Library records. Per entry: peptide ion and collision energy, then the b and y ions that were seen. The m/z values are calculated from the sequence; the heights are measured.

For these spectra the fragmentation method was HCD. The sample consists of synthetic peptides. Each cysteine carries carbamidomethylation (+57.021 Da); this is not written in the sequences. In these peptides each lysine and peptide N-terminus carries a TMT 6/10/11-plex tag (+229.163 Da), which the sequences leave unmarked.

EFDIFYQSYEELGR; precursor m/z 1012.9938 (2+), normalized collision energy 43
175.119|250(y1) 232.140|80(y2) 345.224|240(y3)
359.213|410(b1) 474.267|150(y4) 506.281|110(b2)
603.310|50(y5) 621.308|999(b3) 734.392|300(b4)
766.373|50(y6) 881.461|280(b5) 981.464|30(y8)
1044.524|60(b6) 1144.527|40(y9) 1172.583|20(b7)
1259.615|10(b8) 1291.595|40(y10) 1404.679|60(y11)
1519.706|10(y12) 1666.775|10(y13)

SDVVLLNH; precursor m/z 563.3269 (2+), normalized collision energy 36
156.077|609(y1) 270.120|230(y2) 317.202|30(b1)
383.204|50(y3) 432.229|290(b2) 496.288|30(y4)
531.298|460(b3) 630.366|999(b4) 743.450|959(b5)
856.534|330(b6) 970.577|180(b7)

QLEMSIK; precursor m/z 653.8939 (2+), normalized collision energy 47
358.229|999(b1) 376.276|490(y1) 471.313|270(b2)
489.360|130(y2) 576.392|140(y3) 600.355|460(b3)
707.432|80(y4) 731.396|140(b4) 818.428|100(b5)
836.475|40(y5) 949.559|30(y6)

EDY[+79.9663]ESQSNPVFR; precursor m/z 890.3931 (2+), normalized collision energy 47
175.119|839(y1) 322.187|270(y2) 359.213|340(b1)
421.256|40(y3) 474.240|999(b2) 518.309|460(y4)
632.352|100(y5) 717.269|280(b3) 719.383|90(y6)
846.312|300(b4) 933.344|90(b5) 934.474|100(y8)
1061.403|40(b6) 1063.517|30(y9) 1148.435|20(b7)
1262.478|30(b8)

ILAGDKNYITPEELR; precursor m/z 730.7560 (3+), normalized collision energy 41
175.119|829(y1) 288.203|999(y2) 322.174|10(y5++)
343.254|829(b1) 417.246|250(y3) 456.338|440(b2)
527.375|230(b3) 528.845|130(b6++) 546.288|30(y4)
584.397|70(b4) 585.866|450(b7++) 643.341|370(y5)
667.398|440(b8++) 699.424|390(b5) 723.940|200(b9++)
744.389|190(y6) 746.422|280(y10++) 774.464|150(b10++)
803.936|20(y11++) 832.446|70(y12++) 857.473|140(y7)
867.965|80(y13++) 924.507|110(y14++) 952.032|20(b13++)
1008.575|40(b14++) 1020.536|110(y8) 1134.579|90(y9)
1170.725|20(b7) 1663.885|10(y12)

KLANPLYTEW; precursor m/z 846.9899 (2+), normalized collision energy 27
205.097|40(y1) 334.140|30(y2) 435.187|30(y3)
491.826|90(b5++) 548.368|589(b6++) 587.428|40(b1)
598.251|40(y4) 629.900|749(b7++) 680.424|529(b8++)
700.512|30(b2) 744.945|999(b9++) 771.549|70(b3)
808.388|100(y6) 885.592|280(b4) 922.430|10(y7)
982.645|10(b5) 1095.729|130(b6) 1258.792|130(b7)
1359.840|50(b8) 1488.883|20(b9)

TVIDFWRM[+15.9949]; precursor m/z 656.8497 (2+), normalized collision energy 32
166.053|60(y1) 331.218|110(b1) 430.286|110(b2)
543.370|90(b3) 574.327|300(b7++) 655.302|320(y4)
658.397|999(b4) 770.329|30(y5) 805.466|300(b5)
883.413|50(y6) 982.482|50(y7) 991.545|110(b6)

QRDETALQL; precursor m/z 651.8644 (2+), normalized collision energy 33
132.102|30(y1) 260.160|140(y2) 358.229|20(b1)
373.245|30(y3) 379.703|90(b4++) 430.227|60(b5++)
465.746|220(b6++) 522.288|410(b7++) 586.317|999(b8++)
629.357|110(b3) 674.372|10(y6) 758.399|20(b4)
859.447|10(b5) 930.484|80(b6) 1043.568|160(b7)
1171.627|20(b8)

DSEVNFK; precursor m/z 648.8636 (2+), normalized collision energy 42
345.197|999(b1) 376.276|470(y1) 432.229|180(b2)
523.344|310(y2) 561.272|729(b3) 637.387|340(y3)
660.340|250(b4) 736.456|130(y4) 774.383|320(b5)
865.498|40(y5) 921.452|70(b6) 952.530|220(y6)

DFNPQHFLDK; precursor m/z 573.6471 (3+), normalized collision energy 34
345.197|80(b1) 376.276|460(y1) 444.761|470(y5++)
484.743|699(b6++) 491.303|500(y2) 492.266|80(b2)
557.316|80(y7++) 558.277|250(b7++) 604.387|949(y3)
606.308|999(b3) 614.819|70(b8++) 672.333|60(b9++)
687.872|20(y9++) 703.361|60(b4) 751.455|799(y4)
831.420|839(b5) 888.514|250(y5) 968.479|20(b6)
1016.573|10(y6)

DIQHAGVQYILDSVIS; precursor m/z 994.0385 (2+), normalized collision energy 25
345.197|41(b1) 458.281|20(b2) 539.796|82(b8++)
586.340|61(b3) 621.327|306(b9++) 633.345|41(y6)
677.869|571(b10++) 723.399|82(b4) 734.411|469(b11++)
791.925|999(b12++) 794.436|102(b5) 821.944|20(y15++)
835.441|897(b13++) 851.457|20(b6) 884.975|775(b14++)
941.517|877(b15++) 950.526|122(b7) 1078.584|61(b8)
1241.648|41(b9) 1354.732|41(b10)

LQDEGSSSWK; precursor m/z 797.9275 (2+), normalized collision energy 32
343.254|500(b1) 376.276|856(y1) 471.313|357(b2)
562.355|214(y2) 586.340|999(b3) 649.387|285(y3)
715.382|285(b4) 736.419|214(y4) 772.404|143(b5)
823.451|143(y5) 859.436|143(b6) 880.473|357(y6)
946.468|143(b7) 1009.515|714(y7) 1033.500|214(b8)
1124.542|214(y8) 1219.579|143(b9) 1252.601|357(y9)

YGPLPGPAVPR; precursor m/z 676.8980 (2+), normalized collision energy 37
175.119|210(y1) 270.169|10(y5++) 272.172|440(y2)
347.206|20(y7++) 371.240|60(y3) 393.234|539(b1)
442.277|20(y4) 450.255|460(b2) 539.330|110(y5)
547.308|110(b3) 596.352|90(y6) 660.392|999(b4)
693.404|649(y7) 757.445|20(b5) 806.488|60(y8)
814.466|539(b6) 903.541|320(y9) 911.519|10(b7)
960.562|789(y10) 982.556|310(b8) 1081.624|150(b9)